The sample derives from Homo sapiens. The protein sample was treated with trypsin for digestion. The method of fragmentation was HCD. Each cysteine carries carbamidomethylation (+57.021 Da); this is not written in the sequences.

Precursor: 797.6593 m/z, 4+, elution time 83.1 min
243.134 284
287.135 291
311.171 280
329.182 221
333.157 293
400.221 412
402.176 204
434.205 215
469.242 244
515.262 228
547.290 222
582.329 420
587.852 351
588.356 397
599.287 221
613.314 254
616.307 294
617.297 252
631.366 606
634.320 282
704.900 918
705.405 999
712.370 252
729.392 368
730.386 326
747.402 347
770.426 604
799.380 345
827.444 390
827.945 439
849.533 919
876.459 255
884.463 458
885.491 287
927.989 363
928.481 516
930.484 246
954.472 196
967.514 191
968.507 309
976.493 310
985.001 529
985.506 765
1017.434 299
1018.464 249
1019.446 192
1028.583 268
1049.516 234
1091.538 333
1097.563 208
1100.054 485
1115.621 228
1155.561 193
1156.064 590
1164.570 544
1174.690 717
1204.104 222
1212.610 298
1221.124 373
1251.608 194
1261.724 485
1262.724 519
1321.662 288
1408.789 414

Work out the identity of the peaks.
849.533 → y7
1174.690 → y10 +PLD
587.852 → y10^2
1261.724 → y11 +S
631.366 → y11^2
1408.789 → y12 +F
704.900 → y12^2
770.426 → y13^2 +M
827.444 → y14^2 +N
884.463 → y15^2 +N
927.989 → y16^2 +S
985.001 → y17^2 +N
1049.516 → y18^2 +E
1100.054 → y19^2 +T
1164.570 → y20^2 +E
1221.124 → y21^2 +I
329.182 → b3 +ITN
400.221 → b4 +A
547.290 → b5 +F
634.320 → b6 +S
747.402 → b7 +I
976.493 → y17-NH3^2
1091.538 → y19-NH3^2
1155.561 → y20-H2O^2
1156.064 → y20-NH3^2
1212.610 → y21-NH3^2
311.171 → b3-H2O
616.307 → b6-H2O
617.297 → b6-NH3
729.392 → b7-H2O
730.386 → b7-NH3
243.134 → internal IE
287.135 → internal TNA
333.157 → internal NAF
434.205 → internal TNAF
588.356 → y10^2 13C
705.405 → y12^2 13C
827.945 → y14^2 13C
985.506 → y17^2 13C
1262.724 → y11 13C

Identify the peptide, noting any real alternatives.
ITNAFSIIETENSNNMFSPLDLRASFKK
Confidence in the match: 0.99

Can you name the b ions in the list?
b3, b4, b5, b6 and b7.

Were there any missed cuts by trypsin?
Cleavage was missed after R23 and K27, for a total of 2.

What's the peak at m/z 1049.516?
At m/z 1049.516 the ion is y18^2, which denotes the last 18 residues (ENSNNMFSPLDLRASFKK), charge 2+.